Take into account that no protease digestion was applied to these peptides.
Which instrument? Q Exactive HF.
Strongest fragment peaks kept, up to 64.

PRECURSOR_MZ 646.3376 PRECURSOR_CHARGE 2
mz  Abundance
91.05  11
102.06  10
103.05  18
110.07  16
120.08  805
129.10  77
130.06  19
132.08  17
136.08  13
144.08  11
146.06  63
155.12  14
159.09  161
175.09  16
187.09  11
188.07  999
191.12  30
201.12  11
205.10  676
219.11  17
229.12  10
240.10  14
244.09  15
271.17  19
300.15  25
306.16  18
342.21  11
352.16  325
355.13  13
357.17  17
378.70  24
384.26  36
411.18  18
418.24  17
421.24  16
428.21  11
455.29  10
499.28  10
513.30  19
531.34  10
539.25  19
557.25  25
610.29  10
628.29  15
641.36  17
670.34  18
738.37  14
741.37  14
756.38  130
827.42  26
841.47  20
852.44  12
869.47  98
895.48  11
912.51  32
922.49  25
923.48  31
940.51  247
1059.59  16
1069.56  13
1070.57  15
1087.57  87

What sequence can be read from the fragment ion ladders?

Converting the precursor at m/z 646.3376 (2+) to neutral mass gives 1290.661 Da.

The b ions, taken from the N-terminus, build up from a proton (1.007):
b 271.17: +270.16 = maybe N + R; order not shown
b 384.26: +113.09 = L/I
b 513.30: +129.04 = E
b 641.36: +128.06 = Q
b 756.38: +115.02 = D
b 869.47: +113.09 = L/I
b 940.51: +71.04 = A
b 1087.57: +147.06 = F
Delta (MH+ - H2O - last b): 186.09 = W

Result: [270.16]LEQDLAFW, incomplete where a mass is shown. I and L are not distinguished.

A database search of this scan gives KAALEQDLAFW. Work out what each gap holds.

270.16 = KAA (calculated 270.169)
Calculated mass 1290.661 Da; observed 1290.661 Da.

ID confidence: 99%
What each peak is:
102.06 → E immonium
120.08 → F immonium
159.09 → W immonium
187.09 → y1-H2O
191.12 → internal AF-CO
201.12 → internal DL-CO
205.10 → y1
219.11 → internal AF
229.12 → internal DL
244.09 → internal QD
271.17 → b3
300.15 → internal DLA
352.16 → y2
378.70 → b7^2
384.26 → b4
428.21 → internal QDLA
513.30 → b5
641.36 → b6
738.37 → b7-H2O
756.38 → b7
852.44 → b8-NH3
869.47 → b8
912.51 → a9
922.49 → b9-H2O
923.48 → b9-NH3
940.51 → b9
1059.59 → a10
1069.56 → b10-H2O
1070.57 → b10-H2O iso1
1087.57 → b10